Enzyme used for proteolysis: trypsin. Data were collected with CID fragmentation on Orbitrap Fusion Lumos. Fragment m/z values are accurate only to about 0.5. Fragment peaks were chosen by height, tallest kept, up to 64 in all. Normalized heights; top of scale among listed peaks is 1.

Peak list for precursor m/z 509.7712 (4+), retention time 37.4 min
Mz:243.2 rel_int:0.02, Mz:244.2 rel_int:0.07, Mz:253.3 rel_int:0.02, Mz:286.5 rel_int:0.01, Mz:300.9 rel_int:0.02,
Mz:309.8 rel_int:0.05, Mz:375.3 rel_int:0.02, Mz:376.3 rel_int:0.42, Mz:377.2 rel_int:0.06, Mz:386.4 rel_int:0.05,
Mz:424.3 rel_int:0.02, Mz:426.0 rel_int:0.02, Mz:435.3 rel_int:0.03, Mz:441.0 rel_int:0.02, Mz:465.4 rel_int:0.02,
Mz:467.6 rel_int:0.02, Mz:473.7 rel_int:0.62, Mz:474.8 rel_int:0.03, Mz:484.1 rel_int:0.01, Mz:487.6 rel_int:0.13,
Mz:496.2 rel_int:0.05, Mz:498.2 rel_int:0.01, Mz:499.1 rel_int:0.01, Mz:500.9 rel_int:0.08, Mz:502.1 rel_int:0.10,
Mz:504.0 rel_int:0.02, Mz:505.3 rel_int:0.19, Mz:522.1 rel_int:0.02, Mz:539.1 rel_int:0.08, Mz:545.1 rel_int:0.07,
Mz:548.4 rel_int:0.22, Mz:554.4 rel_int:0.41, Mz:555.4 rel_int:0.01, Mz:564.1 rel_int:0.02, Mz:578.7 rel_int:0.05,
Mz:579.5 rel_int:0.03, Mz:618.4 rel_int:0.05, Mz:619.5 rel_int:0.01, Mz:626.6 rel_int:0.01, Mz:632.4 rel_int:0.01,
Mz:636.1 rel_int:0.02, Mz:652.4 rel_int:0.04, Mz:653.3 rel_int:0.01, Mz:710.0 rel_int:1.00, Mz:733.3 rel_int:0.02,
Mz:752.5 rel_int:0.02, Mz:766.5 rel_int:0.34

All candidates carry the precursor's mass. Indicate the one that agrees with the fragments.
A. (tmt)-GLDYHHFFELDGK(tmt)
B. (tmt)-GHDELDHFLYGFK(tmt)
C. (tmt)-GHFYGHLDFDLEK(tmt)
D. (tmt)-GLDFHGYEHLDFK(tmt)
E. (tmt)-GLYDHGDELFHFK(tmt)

Option: C; peptide: (tmt)-GHFYGHLDFDLEK(tmt).

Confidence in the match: high
Fragment ions:
y2 2+	253.3
y1	376.3
y1 isotope	377.2
b2	424.3
b10 3+	473.7
y2	505.3
b12-H2O 3+	548.4
b12 3+ or y7 2+	554.4
b8 2+	578.7
y3	618.4
y3 isotope	619.5
b10 2+	710.0
b11 2+	766.5